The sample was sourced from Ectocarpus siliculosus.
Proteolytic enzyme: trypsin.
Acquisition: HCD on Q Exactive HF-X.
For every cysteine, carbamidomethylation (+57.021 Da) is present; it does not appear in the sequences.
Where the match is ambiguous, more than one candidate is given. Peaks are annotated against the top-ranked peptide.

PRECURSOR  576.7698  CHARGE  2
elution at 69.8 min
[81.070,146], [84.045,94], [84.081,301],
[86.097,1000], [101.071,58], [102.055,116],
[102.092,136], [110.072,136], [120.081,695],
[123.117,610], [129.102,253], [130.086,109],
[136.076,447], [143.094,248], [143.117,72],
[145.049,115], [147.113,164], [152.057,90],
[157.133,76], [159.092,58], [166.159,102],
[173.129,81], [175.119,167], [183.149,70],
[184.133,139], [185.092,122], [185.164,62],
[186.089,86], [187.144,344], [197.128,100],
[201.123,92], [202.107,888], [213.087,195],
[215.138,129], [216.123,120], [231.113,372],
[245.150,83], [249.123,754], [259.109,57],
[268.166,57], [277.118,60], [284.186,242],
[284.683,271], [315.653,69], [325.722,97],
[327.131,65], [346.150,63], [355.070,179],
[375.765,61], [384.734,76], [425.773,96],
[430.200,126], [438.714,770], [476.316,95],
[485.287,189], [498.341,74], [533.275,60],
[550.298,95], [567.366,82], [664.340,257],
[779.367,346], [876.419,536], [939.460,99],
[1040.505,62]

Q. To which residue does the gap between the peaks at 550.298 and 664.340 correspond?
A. The distance between the peaks is 114.042, which fits the residue mass of asparagine (N), 114.043.

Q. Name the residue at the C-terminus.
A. That is aspartate (D).

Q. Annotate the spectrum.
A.
* 550.298 = y4
* 664.340 = y5
* 779.367 = y6
* 876.419 = y7
* 438.714 = y7++
* 277.118 = b2
* 533.275 = y4-NH3
* 430.200 = y7-NH3++
* 259.109 = b2-H2O
* 102.055 = a1
* 249.123 = a2
* 327.131 = int(PDN)
* 84.045 = imm. E-H2O
* 86.097 = imm. L/I
* 120.081 = imm. F

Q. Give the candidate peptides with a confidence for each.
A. {"EFPDNFRLD": 0.98}

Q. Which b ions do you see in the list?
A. b2.

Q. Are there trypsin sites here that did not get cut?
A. No cut occurred after R7, so the count is 1.

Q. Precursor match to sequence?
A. Computed m/z 576.7696, giving +0.3 ppm error.